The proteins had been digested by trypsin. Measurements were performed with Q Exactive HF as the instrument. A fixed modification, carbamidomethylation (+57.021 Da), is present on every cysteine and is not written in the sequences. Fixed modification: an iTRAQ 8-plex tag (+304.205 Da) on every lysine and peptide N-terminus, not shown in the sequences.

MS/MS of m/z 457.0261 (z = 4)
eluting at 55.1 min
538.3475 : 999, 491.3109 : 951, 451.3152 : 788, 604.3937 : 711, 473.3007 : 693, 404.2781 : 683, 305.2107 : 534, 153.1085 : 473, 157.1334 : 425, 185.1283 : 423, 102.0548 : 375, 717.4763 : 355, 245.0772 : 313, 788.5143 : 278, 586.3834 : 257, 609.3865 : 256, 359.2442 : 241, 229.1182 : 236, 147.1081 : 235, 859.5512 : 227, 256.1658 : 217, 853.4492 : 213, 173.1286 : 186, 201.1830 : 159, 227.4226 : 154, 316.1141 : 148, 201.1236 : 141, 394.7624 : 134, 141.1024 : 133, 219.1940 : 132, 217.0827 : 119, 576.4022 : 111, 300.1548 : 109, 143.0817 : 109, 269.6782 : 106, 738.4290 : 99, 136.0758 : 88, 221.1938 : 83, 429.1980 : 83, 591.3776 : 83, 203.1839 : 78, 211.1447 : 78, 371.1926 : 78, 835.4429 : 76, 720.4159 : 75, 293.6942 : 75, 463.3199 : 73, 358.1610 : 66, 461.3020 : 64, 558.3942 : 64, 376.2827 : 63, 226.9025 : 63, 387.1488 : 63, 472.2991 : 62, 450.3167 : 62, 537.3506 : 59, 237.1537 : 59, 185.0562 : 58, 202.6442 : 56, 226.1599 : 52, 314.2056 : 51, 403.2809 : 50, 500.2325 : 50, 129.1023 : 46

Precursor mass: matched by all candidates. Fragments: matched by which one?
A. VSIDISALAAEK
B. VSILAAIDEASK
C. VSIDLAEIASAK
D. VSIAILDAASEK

B

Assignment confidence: 99%
Annotation: 451.32 (y1), 226.16 (y1^2), 538.35 (y2), 269.68 (y2^2), 609.39 (y3), 738.43 (y4), 853.45 (y5), 404.28 (b1), 491.31 (b2), 604.39 (b3), 717.48 (b4), 788.51 (b5), 859.55 (b6), 591.38 (y3-H2O), 720.42 (y4-H2O), 835.44 (y5-H2O), 473.30 (b2-H2O), 586.38 (b3-H2O), 376.28 (a1), 463.32 (a2), 576.40 (a3), 143.08 (internal-AA), 157.13 (internal-LA-CO), 173.13 (internal-SI-CO), 185.13 (internal-LA), 201.12 (internal-SI), 217.08 (internal-DE-CO), 229.12 (internal-ID), 245.08 (internal-DE), 256.17 (internal-LAA), 300.15 (internal-AID), 314.21 (internal-SIL), 316.11 (internal-DEA), 358.16 (internal-IDE), 371.19 (internal-AAID), 429.20 (internal-AIDE), 102.05 (immonium E), 305.21 (intact tag)